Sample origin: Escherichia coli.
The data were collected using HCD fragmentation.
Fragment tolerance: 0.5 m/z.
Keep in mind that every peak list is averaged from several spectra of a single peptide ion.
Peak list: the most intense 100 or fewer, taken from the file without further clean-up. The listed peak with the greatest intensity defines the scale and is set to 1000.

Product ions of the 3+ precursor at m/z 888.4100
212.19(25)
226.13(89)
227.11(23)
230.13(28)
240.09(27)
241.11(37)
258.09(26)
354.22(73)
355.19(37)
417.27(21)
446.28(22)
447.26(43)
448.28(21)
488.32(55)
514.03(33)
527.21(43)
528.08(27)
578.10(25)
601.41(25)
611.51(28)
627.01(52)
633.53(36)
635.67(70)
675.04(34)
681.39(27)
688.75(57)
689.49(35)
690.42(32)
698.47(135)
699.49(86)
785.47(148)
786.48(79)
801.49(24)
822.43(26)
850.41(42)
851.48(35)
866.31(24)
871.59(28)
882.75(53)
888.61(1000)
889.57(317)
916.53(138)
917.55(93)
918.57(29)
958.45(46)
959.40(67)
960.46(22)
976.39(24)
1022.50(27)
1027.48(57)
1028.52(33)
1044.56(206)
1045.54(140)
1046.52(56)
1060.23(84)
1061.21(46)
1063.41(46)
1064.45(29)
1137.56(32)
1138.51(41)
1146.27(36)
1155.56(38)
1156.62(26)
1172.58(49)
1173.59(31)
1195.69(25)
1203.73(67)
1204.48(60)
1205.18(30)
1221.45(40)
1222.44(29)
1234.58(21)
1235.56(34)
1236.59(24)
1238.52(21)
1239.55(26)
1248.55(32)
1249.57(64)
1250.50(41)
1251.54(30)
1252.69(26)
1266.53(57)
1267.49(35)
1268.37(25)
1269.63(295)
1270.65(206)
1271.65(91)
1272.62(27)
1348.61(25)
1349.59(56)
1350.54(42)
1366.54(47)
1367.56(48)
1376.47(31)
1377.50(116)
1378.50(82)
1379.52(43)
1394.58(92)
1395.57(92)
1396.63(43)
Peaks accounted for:
y11	1269.63
y9	1044.56
y11 M+1	1270.65
y7	785.47
y9 M+1	1045.54
y8	916.53
y6	698.47
y8 M+1	917.55
b11	1394.58
b11 M+1	1395.57
y17++	1060.23
y7 M+1	786.48
y11++	635.67
y20++	1203.73
b10	1266.53
y4	488.32
precursor-H2O+++	882.75
y10	1172.58
b9-NH3	1063.41
b5-H2O	527.21
y10-NH3	1155.56
b2-NH3	241.11
y19++	1146.27
b10 M+1	1267.49
b10-H2O	1248.55
y10 M+1	1173.59
b9-NH3 M+1	1064.45
a2	230.13
y6-NH3	681.39
b2-H2O	240.09
y10-NH3 M+1	1156.62
b2	258.09
y5	601.41
b8-NH3	976.39
b13-H2O++	801.49
a10	1238.52
y3	417.27
Ranked matches:
- QEDGDYRESWQPQQMSPLALER | 99%
Modifications: none
Elemental formula: C113H171N33O40S
Calculated monoisotopic mass: 2662.2082 Da
Bond coverage: 13 of 21
Source protein: Formate-dependent phosphoribosylglycinamide formyltransferase (purT, P33221)
Species: Escherichia coli
Residues the ladder does not order: Q1-E2, G4-D5, Y6-W10, L20-R22